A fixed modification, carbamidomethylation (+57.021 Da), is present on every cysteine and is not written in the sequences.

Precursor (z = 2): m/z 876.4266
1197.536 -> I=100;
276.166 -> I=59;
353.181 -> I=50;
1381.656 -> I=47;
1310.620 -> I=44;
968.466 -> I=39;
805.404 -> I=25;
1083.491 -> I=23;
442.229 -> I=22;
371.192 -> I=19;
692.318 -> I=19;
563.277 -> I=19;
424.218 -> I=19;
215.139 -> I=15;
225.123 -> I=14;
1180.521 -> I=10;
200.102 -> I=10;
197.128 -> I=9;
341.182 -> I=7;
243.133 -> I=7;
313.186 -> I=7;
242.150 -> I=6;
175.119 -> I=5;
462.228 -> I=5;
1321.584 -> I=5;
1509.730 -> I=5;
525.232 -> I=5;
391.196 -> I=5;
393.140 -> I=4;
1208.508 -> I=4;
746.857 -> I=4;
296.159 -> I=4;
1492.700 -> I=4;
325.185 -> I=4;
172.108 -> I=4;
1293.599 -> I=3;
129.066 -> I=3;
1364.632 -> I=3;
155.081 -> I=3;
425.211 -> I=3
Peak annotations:
y1+ 175.119
y2+ 276.166
y3+ 391.196
y4+ 462.228
y5+ 563.277
y6+ 692.318
y7+ 805.404
y8+ 968.466
y9+ 1083.491
y10+ 1197.536
y11+ 1310.620
y12+ 1381.656
b2+ 243.133
b3+ 371.192
b4+ 442.229
y11-NH3+ 1293.599
y12-NH3+ 1364.632
y13-NH3+ 1492.700
b2-H2O+ 225.123
b3-H2O+ 353.181
b4-H2O+ 424.218
a2+ 215.139
int. QA-CO 172.108
int. QA 200.102
int. LQ 242.150
int. LQA 313.186
int. NDY 393.140
Possible identities:
* ELQAINDYLETADTR (near certain)
Modifications: none; Formula: C74H118N20O29; Monoisotopic mass: 1750.8374 Da; Error: +0.7 ppm; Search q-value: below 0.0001; From protein: CLIC2 (MEDL_40750, A0A8S3T1F6); Protein positions: 133-147; Taxon: Mytilus edulis; Precursor neutral mass: 1750.839 Da

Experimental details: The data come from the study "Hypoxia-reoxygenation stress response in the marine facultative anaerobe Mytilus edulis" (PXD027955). The sample was sourced from Mytilus edulis. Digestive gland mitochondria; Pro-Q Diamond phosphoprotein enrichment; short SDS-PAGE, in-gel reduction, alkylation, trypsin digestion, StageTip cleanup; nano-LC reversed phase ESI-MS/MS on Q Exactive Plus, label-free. Recorded for this sample: material: digestive gland mitochondria; extract: phosphoprotein enrichment; treatment: normoxic control. Protease for the digest: trypsin.